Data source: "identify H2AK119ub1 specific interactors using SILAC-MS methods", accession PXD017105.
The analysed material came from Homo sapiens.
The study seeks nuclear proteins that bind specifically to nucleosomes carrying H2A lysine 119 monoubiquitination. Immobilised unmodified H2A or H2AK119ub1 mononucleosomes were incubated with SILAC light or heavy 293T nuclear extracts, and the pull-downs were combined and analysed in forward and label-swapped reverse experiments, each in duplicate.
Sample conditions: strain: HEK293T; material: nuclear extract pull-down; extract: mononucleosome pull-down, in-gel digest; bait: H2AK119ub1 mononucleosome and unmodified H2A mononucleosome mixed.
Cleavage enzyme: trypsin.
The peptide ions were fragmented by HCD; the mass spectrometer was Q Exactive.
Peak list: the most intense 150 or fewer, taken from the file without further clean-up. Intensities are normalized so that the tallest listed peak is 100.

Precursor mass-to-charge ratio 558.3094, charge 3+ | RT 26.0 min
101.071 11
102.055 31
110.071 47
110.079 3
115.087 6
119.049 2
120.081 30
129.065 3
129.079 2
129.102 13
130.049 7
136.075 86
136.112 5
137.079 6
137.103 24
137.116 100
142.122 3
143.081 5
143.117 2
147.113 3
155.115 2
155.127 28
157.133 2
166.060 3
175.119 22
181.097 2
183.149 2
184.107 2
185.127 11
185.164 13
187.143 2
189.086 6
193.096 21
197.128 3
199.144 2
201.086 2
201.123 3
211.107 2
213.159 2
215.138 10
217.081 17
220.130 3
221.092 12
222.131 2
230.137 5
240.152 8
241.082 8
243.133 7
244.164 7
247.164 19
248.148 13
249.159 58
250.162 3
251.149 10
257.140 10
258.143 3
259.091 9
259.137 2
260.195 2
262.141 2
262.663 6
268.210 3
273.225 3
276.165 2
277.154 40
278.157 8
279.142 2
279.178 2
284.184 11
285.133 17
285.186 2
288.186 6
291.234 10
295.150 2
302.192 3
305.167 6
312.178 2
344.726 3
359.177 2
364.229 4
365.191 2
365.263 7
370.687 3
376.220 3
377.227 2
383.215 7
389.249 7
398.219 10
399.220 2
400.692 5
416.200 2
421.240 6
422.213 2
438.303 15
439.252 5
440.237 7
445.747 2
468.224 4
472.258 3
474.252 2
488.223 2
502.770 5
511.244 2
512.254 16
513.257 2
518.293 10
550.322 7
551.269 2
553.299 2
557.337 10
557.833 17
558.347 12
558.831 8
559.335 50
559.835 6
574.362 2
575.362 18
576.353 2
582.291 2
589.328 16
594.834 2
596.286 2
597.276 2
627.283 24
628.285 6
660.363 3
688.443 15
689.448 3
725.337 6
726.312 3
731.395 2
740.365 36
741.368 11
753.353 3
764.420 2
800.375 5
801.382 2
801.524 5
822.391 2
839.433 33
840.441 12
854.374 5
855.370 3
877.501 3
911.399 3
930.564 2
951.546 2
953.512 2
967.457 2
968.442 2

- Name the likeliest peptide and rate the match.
  QK[Label:13C(6)15N(2)]GYEEEIIHFK[Label:13C(6)15N(2)]K[Label:13C(6)15N(2)]
Est. probability: 0.99

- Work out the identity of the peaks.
  101.071 -> a1, 102.055 -> imm. E, 110.071 -> imm. H, 120.081 -> imm. F, 136.075 -> imm. Y, 137.079 -> imm. Y iso1, 137.116 -> y1-H2O, 155.127 -> y1, 243.133 -> b4²⁺, 247.164 -> b2-H2O, 248.148 -> b2-NH3, 273.225 -> y2-H2O, 288.186 -> y4²⁺, 291.234 -> y2, 305.167 -> b3-NH3, 344.726 -> y5²⁺, 398.219 -> int. IHF, 399.220 -> int. IHF iso1, 421.240 -> int. HFK[Label:13C(6)15N(2)], 438.303 -> y3, 468.224 -> b4-NH3, 575.362 -> y4, 594.834 -> y9²⁺, 596.286 -> b5-H2O, 597.276 -> b5-NH3, 688.443 -> y5, 689.448 -> y5 iso1, 725.337 -> b6-H2O, 726.312 -> b6-NH3, 764.420 -> y12-NH3²⁺, 801.524 -> y6, 854.374 -> b7-H2O, 930.564 -> y7, 967.457 -> b8-H2O, 968.442 -> b8-NH3

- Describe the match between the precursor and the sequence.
  Calc. m/z 558.3088, error +1.0 ppm.

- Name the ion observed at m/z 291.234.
  It is y2 at m/z 291.234: the last 2 residues (KK), charge 1+.

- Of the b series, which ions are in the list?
  b4.

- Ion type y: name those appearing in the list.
  y1, y2, y3, y4, y5, y6, y7 and y9.